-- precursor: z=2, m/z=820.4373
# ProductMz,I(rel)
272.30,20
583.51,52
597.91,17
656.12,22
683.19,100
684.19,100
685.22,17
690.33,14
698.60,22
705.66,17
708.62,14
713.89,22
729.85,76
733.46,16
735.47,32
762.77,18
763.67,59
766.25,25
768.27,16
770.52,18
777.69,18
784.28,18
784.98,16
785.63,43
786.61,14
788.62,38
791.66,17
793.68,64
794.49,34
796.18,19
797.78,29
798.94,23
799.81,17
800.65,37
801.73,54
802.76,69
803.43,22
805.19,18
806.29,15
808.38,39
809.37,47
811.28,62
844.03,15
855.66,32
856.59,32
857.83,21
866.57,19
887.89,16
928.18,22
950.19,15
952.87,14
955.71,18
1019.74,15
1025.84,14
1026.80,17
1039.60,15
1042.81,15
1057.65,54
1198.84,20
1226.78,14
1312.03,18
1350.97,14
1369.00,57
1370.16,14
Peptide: TQVLQDVASDPTLPR (prob. 99%)
Modifications: none
Chemical formula: C70H118N20O25
Bonds covered: 7 of 14
Precursor neutral mass: 1638.860 Da
Order taken from the database: T1-L4, Q5-D6, P11-L13, P14-R15
Ions assigned: y2 (272.30), y5 (583.51), y6 (698.60), y7 (785.63), y7 isotope (786.61), precursor-18^2+ (811.28), b8 (855.66), y8 (856.59), y9 (955.71), b10-18 (1039.60), b10 (1057.65), y11 (1198.84), b13 (1369.00), b13 isotope (1370.16)

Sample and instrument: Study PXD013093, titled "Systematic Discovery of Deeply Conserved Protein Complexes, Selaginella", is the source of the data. The sample was sourced from Selaginella moellendorffii. The sample: run type: fraction series; material: green tissue; extract: native protein extract, size exclusion chromatography; fraction: SEC fraction 12. The protease here was trypsin. The instrument used was Orbitrap Fusion Lumos. The fragment scans are low resolution (about ±0.5 m/z).